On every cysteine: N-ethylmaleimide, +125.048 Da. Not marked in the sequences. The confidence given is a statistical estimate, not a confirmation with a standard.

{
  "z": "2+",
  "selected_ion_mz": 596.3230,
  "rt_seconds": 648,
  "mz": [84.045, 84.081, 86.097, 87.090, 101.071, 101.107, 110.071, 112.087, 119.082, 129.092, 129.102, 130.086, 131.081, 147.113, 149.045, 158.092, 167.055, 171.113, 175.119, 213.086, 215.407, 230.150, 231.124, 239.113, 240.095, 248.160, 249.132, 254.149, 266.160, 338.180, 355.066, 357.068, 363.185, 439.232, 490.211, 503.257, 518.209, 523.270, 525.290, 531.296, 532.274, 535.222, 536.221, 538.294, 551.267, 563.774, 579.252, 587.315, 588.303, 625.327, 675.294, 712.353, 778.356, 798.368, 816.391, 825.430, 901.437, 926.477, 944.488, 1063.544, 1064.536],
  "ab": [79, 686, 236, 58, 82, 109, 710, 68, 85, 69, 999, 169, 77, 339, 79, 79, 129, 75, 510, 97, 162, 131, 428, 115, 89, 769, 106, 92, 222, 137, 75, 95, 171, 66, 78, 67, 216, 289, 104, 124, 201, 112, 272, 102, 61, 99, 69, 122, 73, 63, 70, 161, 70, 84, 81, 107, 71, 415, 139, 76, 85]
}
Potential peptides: {"KHTLSYVDTK": "near certain, 99%"}
Modifications: none | Share of listed intensity explained: 59% | Cleavages seen: 8 of 9 | Organism: Rattus norvegicus | Measured neutral mass: 1190.631 Da | Residues whose order the peaks leave open: Y6-V7
Matched peaks: y_1-H2O at 129.10, y_2 at 248.16, imm H at 110.07, imm K-NH3 at 84.08, y_8 at 926.48, y_1 at 147.11, b_9^2+ at 523.27, imm L/I at 86.10, b_2 at 266.16, y_9^2+ at 532.27, y_3 at 363.19, y_1-NH3 at 130.09, y_6 at 712.35, b_8 at 944.49, y_2-H2O at 230.15, precursor-H2O^2+ at 587.32, internal HT at 239.11, a_1 at 101.11, y_7 at 825.43, b_2-NH3 at 249.13, y_9 at 1063.54, internal HTLS at 439.23, y_5 at 625.33

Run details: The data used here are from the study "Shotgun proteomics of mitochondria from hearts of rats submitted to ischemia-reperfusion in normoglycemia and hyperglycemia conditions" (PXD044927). Source species: Rattus norvegicus. Study of how hyperglycemia affects heart sensitivity to ischemia-reperfusion. Isolated rat hearts were perfused ex vivo with normoglycemic or hyperglycemic Krebs-Henseleit buffer and submitted to ischemia-reperfusion, and cardiac mitochondria were analysed by label-free shotgun proteomics. Conditions of this sample: material: cardiac mitochondria; treatment: ex vivo ischemia-reperfusion; medium: hyperglycemic Krebs-Henseleit buffer. Digestion protease: trypsin. Acquisition was done on Q Exactive HF.